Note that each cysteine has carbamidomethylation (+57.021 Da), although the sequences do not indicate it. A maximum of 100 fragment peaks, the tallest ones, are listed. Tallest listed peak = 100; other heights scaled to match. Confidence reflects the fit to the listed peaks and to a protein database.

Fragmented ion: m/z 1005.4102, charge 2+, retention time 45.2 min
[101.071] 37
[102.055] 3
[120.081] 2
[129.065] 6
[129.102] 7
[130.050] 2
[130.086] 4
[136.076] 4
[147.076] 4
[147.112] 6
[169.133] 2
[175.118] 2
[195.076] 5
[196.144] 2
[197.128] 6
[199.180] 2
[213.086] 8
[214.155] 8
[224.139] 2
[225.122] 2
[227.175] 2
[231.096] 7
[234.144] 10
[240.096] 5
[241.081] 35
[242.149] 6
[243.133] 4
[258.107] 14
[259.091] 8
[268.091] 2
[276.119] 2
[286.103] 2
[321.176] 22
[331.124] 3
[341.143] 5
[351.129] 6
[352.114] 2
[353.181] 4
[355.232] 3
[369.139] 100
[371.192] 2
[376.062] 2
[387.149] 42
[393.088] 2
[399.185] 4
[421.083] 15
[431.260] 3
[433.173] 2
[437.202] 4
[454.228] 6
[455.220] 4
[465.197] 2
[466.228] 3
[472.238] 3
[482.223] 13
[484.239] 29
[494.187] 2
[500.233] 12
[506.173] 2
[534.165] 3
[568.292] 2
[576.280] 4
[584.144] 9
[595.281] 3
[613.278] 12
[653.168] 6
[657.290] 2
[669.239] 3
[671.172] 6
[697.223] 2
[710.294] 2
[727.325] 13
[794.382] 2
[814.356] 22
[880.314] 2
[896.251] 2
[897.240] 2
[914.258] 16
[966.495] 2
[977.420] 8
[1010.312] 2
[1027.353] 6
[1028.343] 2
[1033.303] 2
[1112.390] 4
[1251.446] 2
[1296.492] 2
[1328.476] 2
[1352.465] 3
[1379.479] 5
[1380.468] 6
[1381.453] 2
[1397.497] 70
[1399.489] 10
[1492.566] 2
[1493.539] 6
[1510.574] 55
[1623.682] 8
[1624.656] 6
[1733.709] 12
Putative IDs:
1. ADAELDDPESEDM[+15.9949]ERGSK (prob. 90%)
Mods: oxidation on M13 | Formula: C78H124N22O38S | Monoisotopic mass: 2008.8168 Da | Explained intensity: 27% | Bonds covered: 5 of 17 | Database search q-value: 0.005 | Protein match: Voltage-dependent calcium channel subunit alpha-2/delta-2 (Cacna2d2, Q6PHS9) | Species: Mus musculus | Residues the ladder does not order: A1-A3, D6-G16
Assigned peaks: 147.112 -> y1; 234.144 -> y2; 1623.682 -> y14; 258.107 -> b3; 387.149 -> b4; 500.233 -> b5; 129.102 -> y1-H2O; 130.086 -> y1-NH3; 240.096 -> b3-H2O; 369.139 -> b4-H2O; 482.223 -> b5-H2O; 472.238 -> a5; 102.055 -> imm. E

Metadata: The sample was prepared from Mus musculus. Digestion protease: trypsin. Measurements were performed with Q Exactive as the instrument.